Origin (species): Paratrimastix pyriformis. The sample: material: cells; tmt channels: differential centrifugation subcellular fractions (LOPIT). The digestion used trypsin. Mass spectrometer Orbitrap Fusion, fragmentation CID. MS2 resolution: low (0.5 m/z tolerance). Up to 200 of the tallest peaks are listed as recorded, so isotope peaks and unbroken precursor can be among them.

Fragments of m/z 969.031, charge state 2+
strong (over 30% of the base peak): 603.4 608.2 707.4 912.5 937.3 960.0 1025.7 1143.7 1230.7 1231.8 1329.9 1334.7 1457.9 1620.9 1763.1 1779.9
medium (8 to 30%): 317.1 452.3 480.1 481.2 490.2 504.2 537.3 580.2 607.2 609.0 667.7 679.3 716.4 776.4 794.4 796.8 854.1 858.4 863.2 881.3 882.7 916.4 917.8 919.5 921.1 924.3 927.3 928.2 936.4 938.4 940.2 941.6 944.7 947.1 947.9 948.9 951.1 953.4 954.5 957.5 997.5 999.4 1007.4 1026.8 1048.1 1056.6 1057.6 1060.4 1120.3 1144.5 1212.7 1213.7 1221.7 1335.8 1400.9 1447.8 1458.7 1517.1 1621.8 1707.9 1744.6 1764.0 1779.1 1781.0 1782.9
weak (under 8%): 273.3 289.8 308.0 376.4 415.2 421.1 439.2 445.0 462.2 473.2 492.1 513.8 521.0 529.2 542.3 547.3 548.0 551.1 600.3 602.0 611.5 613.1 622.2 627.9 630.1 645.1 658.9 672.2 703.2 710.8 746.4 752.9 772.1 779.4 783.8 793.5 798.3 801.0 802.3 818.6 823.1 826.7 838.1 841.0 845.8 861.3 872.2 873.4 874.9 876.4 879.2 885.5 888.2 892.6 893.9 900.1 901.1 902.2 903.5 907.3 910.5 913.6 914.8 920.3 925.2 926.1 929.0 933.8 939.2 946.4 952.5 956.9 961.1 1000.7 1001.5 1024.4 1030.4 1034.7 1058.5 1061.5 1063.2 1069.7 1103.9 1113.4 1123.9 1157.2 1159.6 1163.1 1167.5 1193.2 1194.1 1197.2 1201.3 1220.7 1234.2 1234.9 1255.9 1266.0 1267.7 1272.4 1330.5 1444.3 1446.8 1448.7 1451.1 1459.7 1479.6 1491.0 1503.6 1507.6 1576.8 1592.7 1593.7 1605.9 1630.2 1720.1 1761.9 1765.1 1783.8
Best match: [+229.1629]-SYGAVSSGSPVLLSIDR, confident
Modified residues: a TMT 6/10/11-plex tag on the N-terminus; Elemental formula: C82[13C]4H142N21[15N]O28; Theoretical neutral mass: 1936.0468 Da; Cleavages seen: 13 of 16; Protein: ABC3 transporter permease C-terminal domain-containing protein (PAPYR_3178, A0ABQ8UQ25); Position in protein: 899-915; Species: Paratrimastix pyriformis; Residues the ladder does not order: P10-V11, S14-D16
Annotation:
m/z 490.2: y4
m/z 603.4: y5
m/z 716.4: y6
m/z 912.5: y8
m/z 999.4: y9
m/z 1056.6: y10
m/z 1143.7: y11
m/z 1230.7: y12
m/z 1329.9: y13
m/z 1400.9: y14
m/z 1457.9: y15
m/z 1620.9: y16
m/z 317.1: b1
m/z 480.1: b2
m/z 537.3: b3
m/z 608.2: b4
m/z 707.4: b5
m/z 794.4: b6
m/z 881.3: b7
m/z 1025.7: b9
m/z 1221.7: b11
m/z 1334.7: b12
m/z 1447.8: b13
m/z 1763.1: b16
m/z 1212.7: y12-H2O
m/z 462.2: b2-H2O
m/z 776.4: b6-H2O
m/z 1007.4: b9-H2O
m/z 452.3: a2
m/z 960.0: precursor-H2O^2
m/z 609.0: b4 M+1
m/z 913.6: y8 M+1
m/z 1026.8: b9 M+1
m/z 1057.6: y10 M+1
m/z 1144.5: y11 M+1
m/z 1213.7: y12-H2O M+1
m/z 1231.8: y12 M+1
m/z 1335.8: b12 M+1
m/z 1448.7: b13 M+1
m/z 1458.7: y15 M+1
m/z 1621.8: y16 M+1
m/z 1764.0: b16 M+1